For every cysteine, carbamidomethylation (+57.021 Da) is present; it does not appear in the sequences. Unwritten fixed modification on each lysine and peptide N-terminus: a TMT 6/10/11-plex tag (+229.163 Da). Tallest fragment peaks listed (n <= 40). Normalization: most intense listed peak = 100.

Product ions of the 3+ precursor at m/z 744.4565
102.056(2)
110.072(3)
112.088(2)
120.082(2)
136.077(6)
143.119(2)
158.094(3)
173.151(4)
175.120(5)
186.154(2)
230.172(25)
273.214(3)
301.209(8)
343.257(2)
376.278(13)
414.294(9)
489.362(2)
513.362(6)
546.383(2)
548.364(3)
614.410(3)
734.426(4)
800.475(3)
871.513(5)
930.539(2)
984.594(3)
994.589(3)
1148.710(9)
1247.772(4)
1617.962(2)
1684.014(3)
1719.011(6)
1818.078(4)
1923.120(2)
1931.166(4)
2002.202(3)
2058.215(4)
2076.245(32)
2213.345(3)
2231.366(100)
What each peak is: y1 376.28 | y3 548.36 | y5 734.43 | y7 1148.71 | y8 1247.77 | y12 1617.96 | y13 1719.01 | y14 1818.08 | y15 1931.17 | b1 301.21 | b2 414.29 | b3 513.36 | b4 614.41 | b6 800.48 | b7 871.51 | b8 984.59 | b13 1684.01 | a1 273.21 | precursor 2231.37 | Imm-E 102.06 | tag ion 230.17
Peptide: ALVTEGALVGKGEATK
Confidence: almost certain, 99%
Chemical formula: C91[13C]12H178N21[15N]3O29 | Mass error: -1.3 ppm | Share of listed intensity explained: 72% | Protein match: Acriflavin resistance protein A (H16_A3729, Q0K5D6) | Location: 188-203

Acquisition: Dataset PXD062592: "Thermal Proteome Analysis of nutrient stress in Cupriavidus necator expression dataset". organism=Cupriavidus necator H16. Sample details: strain: H16; material: cells. The proteins underwent trypsin digestion. The mass spectrometer was Q Exactive. Where isotope peaks gave a fragment's charge, it was converted to its singly charged m/z.